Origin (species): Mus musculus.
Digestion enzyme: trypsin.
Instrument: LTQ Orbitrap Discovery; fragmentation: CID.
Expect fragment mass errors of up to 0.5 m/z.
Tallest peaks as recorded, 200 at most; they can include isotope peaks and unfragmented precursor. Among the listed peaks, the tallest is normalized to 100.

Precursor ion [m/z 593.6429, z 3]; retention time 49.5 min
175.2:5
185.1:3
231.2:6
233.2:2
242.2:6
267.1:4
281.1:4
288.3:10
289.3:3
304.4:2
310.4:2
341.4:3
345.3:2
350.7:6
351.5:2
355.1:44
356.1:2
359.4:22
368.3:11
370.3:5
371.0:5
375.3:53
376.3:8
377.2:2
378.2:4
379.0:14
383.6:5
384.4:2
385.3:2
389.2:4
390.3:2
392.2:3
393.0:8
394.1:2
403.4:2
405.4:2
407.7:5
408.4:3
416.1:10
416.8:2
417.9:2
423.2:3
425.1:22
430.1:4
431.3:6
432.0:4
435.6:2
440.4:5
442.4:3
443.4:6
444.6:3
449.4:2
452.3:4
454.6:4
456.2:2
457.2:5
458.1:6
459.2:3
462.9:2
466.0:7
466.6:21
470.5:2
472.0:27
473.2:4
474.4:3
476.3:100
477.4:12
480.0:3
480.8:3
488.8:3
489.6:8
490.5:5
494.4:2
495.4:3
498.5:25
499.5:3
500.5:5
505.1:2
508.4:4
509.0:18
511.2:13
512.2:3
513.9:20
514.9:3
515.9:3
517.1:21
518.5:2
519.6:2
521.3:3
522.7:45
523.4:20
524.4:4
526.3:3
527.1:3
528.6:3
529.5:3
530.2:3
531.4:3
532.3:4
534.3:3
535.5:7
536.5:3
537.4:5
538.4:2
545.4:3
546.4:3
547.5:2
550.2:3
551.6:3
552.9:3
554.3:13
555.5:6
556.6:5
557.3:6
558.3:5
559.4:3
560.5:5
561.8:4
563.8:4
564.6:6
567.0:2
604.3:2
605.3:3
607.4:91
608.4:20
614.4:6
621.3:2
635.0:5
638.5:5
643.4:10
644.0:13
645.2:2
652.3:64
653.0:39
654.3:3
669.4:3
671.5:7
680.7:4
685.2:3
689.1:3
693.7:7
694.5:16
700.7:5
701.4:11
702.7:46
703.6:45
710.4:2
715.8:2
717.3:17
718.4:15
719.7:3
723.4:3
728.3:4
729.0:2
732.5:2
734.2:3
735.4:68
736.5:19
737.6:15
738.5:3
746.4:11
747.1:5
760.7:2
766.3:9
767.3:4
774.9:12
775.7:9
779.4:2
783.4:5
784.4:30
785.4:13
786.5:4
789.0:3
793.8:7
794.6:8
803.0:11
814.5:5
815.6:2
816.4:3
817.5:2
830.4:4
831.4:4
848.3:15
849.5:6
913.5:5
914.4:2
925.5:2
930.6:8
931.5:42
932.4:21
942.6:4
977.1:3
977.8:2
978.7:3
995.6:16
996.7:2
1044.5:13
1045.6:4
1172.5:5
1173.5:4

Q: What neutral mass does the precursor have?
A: Neutral mass: 1777.907 Da; formula: (m/z − 1.00728) × 3.

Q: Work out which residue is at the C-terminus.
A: The residue is arginine (R).

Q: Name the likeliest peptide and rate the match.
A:
1. DDPKNTLFLQMTSLR [0.99]

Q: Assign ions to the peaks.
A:
175.2 y1+
288.3 y2+
375.3 y3+
476.3 y4+
607.4 y5+
735.4 y6+
368.3 y6++
425.1 y7++
995.6 y8+
498.5 y8++
774.9 y13++
517.1 y13+++
231.2 b2+
456.2 b4+
784.4 b7+
931.5 b8+
466.6 b8++
1044.5 b9+
522.7 b9++
652.3 b11++
702.7 b12++
746.4 b13++
803.0 b14++
513.9 b9-H2O++
643.4 a6+ or b11-H2O++
376.3 y3+ 13C
477.4 y4+ 13C
608.4 y5+ 13C
736.5 y6+ 13C
785.4 b7+ 13C
932.4 b8+ 13C
996.7 y8+ 13C
1045.6 b9+ 13C